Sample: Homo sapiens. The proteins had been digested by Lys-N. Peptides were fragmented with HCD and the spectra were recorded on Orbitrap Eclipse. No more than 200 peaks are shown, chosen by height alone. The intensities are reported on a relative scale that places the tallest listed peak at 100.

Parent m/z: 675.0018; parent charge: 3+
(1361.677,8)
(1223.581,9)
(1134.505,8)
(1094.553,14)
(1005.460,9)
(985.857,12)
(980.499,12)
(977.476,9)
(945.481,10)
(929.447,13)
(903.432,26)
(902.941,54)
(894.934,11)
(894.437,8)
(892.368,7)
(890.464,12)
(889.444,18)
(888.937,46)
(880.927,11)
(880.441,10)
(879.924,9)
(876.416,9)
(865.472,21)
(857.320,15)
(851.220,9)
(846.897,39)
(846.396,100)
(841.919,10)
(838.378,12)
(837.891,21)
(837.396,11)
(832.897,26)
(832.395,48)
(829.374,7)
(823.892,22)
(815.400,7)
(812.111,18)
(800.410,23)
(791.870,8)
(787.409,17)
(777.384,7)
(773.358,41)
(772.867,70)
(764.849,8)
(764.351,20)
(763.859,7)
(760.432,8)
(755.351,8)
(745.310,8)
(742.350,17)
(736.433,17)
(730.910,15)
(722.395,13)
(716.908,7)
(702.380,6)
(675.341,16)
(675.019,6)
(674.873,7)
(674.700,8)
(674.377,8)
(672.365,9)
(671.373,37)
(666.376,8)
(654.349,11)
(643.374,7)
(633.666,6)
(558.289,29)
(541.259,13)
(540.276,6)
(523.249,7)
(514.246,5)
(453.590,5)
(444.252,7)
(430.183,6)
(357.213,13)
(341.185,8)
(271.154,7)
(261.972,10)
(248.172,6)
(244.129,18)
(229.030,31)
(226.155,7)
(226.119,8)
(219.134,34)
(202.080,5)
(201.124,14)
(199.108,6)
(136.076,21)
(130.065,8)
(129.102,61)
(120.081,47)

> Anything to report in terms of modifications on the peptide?
No.

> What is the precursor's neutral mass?
It comes to 2021.984 Da, via (m/z − 1.00728) × 3.

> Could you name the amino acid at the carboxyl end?
Serine, written S.

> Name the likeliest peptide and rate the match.
KDISNLEENDETRFILS (0.99)

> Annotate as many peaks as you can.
{"120.081": "imm F", "201.124": "y2-H2O", "202.080": "internal SN", "219.134": "y2", "226.119": "b2-H2O", "244.129": "b2", "357.213": "b3", "444.252": "b4", "540.276": "b5-H2O", "541.259": "b5-NH3", "558.289": "b5", "643.374": "a6", "654.349": "b6-NH3", "671.373": "b6", "736.433": "y6", "763.859": "b13-H2O^2", "764.351": "b13-NH3^2", "764.849": "b13-NH3^2 isotope", "772.867": "b13^2", "800.410": "b7", "837.396": "b14-H2O^2", "837.891": "b14-NH3^2", "846.396": "b14^2", "846.897": "b14^2 isotope", "865.472": "y7", "894.437": "b15-NH3^2", "894.934": "b15-NH3^2 isotope", "902.941": "b15^2", "929.447": "b8", "980.499": "y8", "1094.553": "y9", "1223.581": "y10"}

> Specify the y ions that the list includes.
y2, y6, y7, y8, y9 and y10.

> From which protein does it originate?
Sodium-dependent neutral amino acid transporter SLC6A17 (SLC6A17, Q9H1V8), residues 662 to 678.